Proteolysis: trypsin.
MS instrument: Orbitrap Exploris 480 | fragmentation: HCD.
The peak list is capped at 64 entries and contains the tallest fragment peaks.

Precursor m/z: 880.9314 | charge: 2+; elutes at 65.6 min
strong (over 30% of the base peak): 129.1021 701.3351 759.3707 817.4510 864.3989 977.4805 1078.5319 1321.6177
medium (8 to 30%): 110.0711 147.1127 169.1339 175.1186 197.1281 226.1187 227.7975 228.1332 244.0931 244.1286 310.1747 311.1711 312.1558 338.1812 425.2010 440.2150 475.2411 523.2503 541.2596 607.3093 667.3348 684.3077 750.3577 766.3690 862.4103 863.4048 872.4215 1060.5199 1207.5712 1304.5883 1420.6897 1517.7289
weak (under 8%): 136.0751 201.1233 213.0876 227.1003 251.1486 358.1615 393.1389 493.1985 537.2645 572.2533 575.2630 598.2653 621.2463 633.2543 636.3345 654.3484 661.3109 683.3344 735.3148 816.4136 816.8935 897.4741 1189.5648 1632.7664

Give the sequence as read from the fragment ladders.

The precursor sits at m/z 880.9314 with charge 2+, so the neutral mass is 1759.848 Da.

y series, read from the C-terminus, beginning at water plus a proton (19.018):
y1 175.1186: +156.1008 = R
y2 338.1812: +163.0626 = Y
y3 475.2411: +137.0599 = H
y5 701.3351: +226.0940 = a gap that fits E + P (order open)
y6 864.3989: +163.0638 = Y
y7 977.4805: +113.0816 = L/I
y8 1078.5319: +101.0514 = T
y9 1207.5712: +129.0393 = E
y10 1321.6177: +114.0465 = N
y11 1420.6897: +99.0720 = V
y12 1517.7289: +97.0392 = P
y13 1632.7664: +115.0375 = D
MH+ - last y ion: 128.09 = K

b series (read from the N-terminus; start 1.007, a proton):
b2 244.1286: +243.1213 = a gap that fits D + K, or R + S (order open)
b? 683.3344: +439.2058 = residues left unassigned
b? 897.4741: +214.1397 = a gap that fits L/I + T (order open)
b? 1060.5199: +163.0458 = Y

Putting the steps together: KDPVNETLY<226.0940>HYR. This is not a full sequence. L = Leu or Ile.

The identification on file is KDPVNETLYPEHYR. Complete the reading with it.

The gap of 226.0940 is PE, calculated 226.095.
Whole peptide: calculated 1759.853 Da, measured 1759.848.

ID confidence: near certain
Fragment ions: {"110.0711": "immonium H", "136.0751": "immonium Y", "169.1339": "internal PV-CO", "175.1186": "y1", "197.1281": "internal PV", "213.0876": "internal DP", "226.1187": "b2-H2O", "227.1003": "b2-NH3", "244.0931": "internal NE", "244.1286": "b2", "311.1711": "internal PVN", "312.1558": "internal DPV", "338.1812": "y2", "440.2150": "internal PVNE", "475.2411": "y3", "537.2645": "b5-NH3", "541.2596": "internal PVNET", "654.3484": "internal PVNETL", "661.3109": "y10++", "683.3344": "b6", "684.3077": "y5-NH3", "701.3351": "y5", "750.3577": "y12-H2O++", "759.3707": "y12++", "766.3690": "b7-H2O", "816.8935": "y13++", "864.3989": "y6", "872.4215": "precursor-NH3++", "897.4741": "b8", "977.4805": "y7", "1060.5199": "b9", "1078.5319": "y8", "1189.5648": "y9-H2O", "1207.5712": "y9", "1304.5883": "y10-NH3", "1321.6177": "y10", "1420.6897": "y11", "1517.7289": "y12", "1632.7664": "y13"}